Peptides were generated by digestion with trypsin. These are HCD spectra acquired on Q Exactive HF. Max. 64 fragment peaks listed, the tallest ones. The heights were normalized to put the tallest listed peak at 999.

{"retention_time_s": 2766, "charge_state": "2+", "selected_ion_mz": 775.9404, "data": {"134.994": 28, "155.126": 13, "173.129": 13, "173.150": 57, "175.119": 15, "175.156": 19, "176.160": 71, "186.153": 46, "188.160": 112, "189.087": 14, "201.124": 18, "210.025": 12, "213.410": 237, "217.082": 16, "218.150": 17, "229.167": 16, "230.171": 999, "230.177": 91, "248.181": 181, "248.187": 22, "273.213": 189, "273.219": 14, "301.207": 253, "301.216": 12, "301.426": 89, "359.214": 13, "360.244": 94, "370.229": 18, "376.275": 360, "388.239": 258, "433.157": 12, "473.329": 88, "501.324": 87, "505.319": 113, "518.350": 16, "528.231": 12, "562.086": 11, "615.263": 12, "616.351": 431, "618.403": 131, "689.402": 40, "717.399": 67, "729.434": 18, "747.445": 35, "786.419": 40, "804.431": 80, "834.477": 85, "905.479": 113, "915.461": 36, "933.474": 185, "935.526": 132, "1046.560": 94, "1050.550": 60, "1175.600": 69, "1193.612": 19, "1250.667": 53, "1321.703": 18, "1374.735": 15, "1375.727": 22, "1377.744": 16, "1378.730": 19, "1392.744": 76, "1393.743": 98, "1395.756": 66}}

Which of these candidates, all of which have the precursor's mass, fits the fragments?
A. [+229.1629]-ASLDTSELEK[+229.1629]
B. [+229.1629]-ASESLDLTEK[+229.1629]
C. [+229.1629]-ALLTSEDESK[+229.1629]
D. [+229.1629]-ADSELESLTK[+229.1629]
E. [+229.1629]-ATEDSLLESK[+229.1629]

Candidate A.

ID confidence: 99%
Marked peaks:
173.129: int(SL-CO)
189.087: int(TS)
201.124: int(SL)
217.082: int(DT)
230.171: intact tag
273.213: a1
301.207: b1
360.244: a2
370.229: b2-H2O
376.275: y1
388.239: b2
433.157: int(DTSE)
473.329: a3
501.324: b3
505.319: y2
616.351: b4
618.403: y3
689.402: a5
717.399: b5
729.434: y4-H2O
747.445: y4
786.419: b6-H2O
804.431: b6
834.477: y5
905.479: a7
915.461: b7-H2O
933.474: b7
935.526: y6
1046.560: b8
1050.550: y7
1175.600: b9
1250.667: y9